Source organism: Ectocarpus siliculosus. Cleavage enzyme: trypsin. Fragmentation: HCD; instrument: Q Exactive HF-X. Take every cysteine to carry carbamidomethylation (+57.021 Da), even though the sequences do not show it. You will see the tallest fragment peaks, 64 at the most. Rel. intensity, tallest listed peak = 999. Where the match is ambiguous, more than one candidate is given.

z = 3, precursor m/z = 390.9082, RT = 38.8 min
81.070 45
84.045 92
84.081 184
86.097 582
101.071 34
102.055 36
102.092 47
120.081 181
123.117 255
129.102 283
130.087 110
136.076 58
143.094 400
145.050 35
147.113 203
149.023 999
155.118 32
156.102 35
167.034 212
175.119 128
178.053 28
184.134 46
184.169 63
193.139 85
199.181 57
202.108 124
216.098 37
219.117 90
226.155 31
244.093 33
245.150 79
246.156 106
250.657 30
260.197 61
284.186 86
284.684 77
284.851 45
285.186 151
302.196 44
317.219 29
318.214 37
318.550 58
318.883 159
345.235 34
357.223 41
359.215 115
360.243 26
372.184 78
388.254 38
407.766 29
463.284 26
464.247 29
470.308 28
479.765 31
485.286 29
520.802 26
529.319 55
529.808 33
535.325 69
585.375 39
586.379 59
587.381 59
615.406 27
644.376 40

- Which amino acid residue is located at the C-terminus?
  Lysine (K)

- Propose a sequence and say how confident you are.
  INEAKEILLK
Certainty: 0.95

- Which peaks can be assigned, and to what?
  147.11 -> y1+ | 260.20 -> y2+ | 615.41 -> y5+ | 407.77 -> y7++ | 529.32 -> y9++ | 129.10 -> y1-H2O+ | 130.09 -> y1-NH3+ | 463.28 -> y8-H2O++ | 520.80 -> y9-NH3++ | 84.05 -> imm(E-H2O) | 84.08 -> imm(K-NH3) | 86.10 -> imm(L/I) | 102.06 -> imm(E)